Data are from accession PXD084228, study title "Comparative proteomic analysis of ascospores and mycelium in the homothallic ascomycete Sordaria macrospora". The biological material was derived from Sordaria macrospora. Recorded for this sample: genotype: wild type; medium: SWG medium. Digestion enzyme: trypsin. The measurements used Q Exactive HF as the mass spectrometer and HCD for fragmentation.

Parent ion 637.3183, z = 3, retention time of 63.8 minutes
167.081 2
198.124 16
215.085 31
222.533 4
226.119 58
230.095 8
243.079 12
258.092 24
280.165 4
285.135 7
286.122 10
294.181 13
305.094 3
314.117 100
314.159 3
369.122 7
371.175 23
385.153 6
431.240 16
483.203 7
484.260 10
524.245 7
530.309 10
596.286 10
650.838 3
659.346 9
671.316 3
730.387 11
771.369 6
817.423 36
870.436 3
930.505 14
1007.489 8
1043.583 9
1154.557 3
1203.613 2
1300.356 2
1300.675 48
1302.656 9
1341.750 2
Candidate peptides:
* C[Pyro-carbamidomethyl]VAAPQPC[Carbamidomethyl]LISAEVHFK (likely)
Ion assignments: 198.124 (internal-PQ-CO); 215.085 (a2); 226.119 (internal-PQ); 230.095 (internal-PC[Carbamidomethyl]-CO); 243.079 (b2); 258.092 (internal-PC[Carbamidomethyl]); 285.135 (internal-HF); 286.122 (a3); 294.181 (y2); 314.117 (b3); 371.175 (internal-PC[Carbamidomethyl]L); 385.153 (b4); 431.240 (y3); 483.203 (internal-PQPC[Carbamidomethyl]); 484.260 (internal-PC[Carbamidomethyl]LI); 530.309 (y4); 596.286 (internal-PQPC[Carbamidomethyl]L); 650.838 (y11++); 659.346 (y5); 730.387 (y6); 817.423 (y7); 930.505 (y8); 1043.583 (y9); 1203.613 (y10); 1300.675 (y11)